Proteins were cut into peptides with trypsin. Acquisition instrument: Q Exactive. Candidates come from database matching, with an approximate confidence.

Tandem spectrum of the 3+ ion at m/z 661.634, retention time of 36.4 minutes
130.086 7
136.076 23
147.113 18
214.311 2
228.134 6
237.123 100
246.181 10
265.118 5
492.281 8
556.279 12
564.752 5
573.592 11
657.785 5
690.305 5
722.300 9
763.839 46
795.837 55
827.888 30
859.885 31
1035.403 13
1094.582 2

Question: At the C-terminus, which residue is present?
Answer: Lysine, K.

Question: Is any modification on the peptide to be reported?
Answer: Yes. Reportable: deamidation on N11 and oxidation on M14.

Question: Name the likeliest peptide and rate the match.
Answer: TYKFEGEARDN[Deamidated]DYM[Oxidation]VK
Match probability: 0.90
Not ruled out: none close

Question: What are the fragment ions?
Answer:
- y1-NH3, 130.086
- imm. Y, 136.076
- y1, 147.113
- a2, 237.123
- y2, 246.181
- b2, 265.118
- y4-CH4SO, 492.281
- y4, 556.279
- y9++, 564.752
- y14+++, 573.592
- y11++, 657.785
- y12-CH4SO++, 690.305
- y12++, 722.300
- b13++, 795.837
- y14-CH4SO++, 827.888
- y14++, 859.885